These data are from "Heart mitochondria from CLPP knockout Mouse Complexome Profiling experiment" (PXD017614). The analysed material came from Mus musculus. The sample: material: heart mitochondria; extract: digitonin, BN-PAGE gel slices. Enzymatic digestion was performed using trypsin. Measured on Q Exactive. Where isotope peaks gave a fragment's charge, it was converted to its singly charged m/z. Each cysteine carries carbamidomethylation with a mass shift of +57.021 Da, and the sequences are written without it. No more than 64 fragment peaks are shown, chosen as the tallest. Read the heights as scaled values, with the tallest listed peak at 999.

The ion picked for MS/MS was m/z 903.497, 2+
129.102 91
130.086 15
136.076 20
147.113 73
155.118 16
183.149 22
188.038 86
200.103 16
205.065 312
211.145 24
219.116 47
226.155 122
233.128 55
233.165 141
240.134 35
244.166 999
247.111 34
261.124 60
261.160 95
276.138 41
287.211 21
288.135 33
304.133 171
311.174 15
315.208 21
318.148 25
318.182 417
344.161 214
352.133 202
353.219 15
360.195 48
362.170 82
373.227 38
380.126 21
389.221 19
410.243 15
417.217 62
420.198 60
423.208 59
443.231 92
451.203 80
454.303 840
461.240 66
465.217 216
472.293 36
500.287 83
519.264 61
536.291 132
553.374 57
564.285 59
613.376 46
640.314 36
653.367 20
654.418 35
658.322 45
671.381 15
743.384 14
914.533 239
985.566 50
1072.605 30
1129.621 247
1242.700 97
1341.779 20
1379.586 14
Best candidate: LFGM[+15.9949]VLGSAPYTVPLPK - very strong, 99%
Chemical formula: C86H136N18O22S; Calculated monoisotopic mass: 1804.9797 Da; Cleavages seen: 13 of 16; Source protein: MICOS complex subunit Mic60 (Immt, Q8CAQ8); Position in protein: 85-101
Peak identities:
* 129.102 = y1-H2O
* 130.086 = y1-NH3
* 136.076 = imm(Y)
* 147.113 = y1
* 183.149 = PL-CO internal
* 205.065 = GM[+15.9949] internal
* 211.145 = PL internal
* 219.116 = M[+15.9949]V-CO internal
* 226.155 = y2-H2O
* 233.128 = PY-CO internal
* 233.165 = a2
* 244.166 = y2
* 247.111 = M[+15.9949]V internal
* 261.124 = PY internal
* 261.160 = b2
* 304.133 = GM[+15.9949]V internal
* 318.182 = b3
* 344.161 = PYT-H2O internal
* 352.133 = FGM[+15.9949] internal
* 360.195 = M[+15.9949]VL internal
* 362.170 = PYT internal
* 417.217 = GM[+15.9949]VL internal
* 451.203 = FGM[+15.9949]V internal
* 454.303 = y4
* 461.240 = PYTV internal
* 465.217 = b4
* 500.287 = b5-CH4SO
* 536.291 = a5
* 553.374 = y5
* 564.285 = b5
* 654.418 = y6
* 671.381 = PYTVPL internal
* 914.533 = y8
* 985.566 = y9
* 1072.605 = y10
* 1129.621 = y11
* 1242.700 = y12
* 1341.779 = y13